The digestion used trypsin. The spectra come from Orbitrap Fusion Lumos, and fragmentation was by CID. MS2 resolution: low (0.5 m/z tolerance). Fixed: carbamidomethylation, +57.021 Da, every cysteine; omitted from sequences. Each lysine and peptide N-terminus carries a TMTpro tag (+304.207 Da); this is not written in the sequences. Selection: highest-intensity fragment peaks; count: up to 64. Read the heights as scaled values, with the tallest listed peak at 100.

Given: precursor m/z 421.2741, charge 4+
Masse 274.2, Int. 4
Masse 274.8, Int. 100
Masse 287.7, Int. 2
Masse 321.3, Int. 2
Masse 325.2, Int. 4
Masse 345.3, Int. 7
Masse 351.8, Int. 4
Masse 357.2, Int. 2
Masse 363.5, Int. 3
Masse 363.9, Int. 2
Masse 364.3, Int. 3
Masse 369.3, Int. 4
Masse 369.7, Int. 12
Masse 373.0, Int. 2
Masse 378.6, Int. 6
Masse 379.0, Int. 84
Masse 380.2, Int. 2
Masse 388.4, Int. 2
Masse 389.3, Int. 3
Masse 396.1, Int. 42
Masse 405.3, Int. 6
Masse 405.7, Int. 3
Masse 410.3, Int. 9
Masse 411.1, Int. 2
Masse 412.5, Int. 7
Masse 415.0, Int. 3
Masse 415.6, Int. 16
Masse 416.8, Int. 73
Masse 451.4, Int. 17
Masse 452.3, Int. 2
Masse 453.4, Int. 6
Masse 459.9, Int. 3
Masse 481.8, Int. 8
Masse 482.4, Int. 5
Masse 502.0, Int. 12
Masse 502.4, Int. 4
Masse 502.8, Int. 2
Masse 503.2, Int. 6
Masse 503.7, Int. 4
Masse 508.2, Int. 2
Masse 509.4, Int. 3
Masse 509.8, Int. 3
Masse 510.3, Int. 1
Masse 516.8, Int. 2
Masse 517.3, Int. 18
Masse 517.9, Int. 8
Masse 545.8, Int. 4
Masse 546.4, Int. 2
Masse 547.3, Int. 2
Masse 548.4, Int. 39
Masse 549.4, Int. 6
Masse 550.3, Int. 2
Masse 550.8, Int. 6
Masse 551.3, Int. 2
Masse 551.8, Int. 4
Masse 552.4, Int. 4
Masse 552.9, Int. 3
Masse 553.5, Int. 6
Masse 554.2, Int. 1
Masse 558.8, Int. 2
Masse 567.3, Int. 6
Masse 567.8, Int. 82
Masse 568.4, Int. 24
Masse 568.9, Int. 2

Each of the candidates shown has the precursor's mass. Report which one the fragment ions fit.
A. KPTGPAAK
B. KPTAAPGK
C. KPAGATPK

C, peptide KPAGATPK.

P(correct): 99%
Marked peaks:
m/z 274.8: y2 2+
m/z 369.7: b1 2+
m/z 416.8: precursor-H2O 4+
m/z 451.4: y1
m/z 452.3: y1 iso1
m/z 517.3: b5 2+
m/z 548.4: y2
m/z 549.4: y2 iso1
m/z 567.8: b6 2+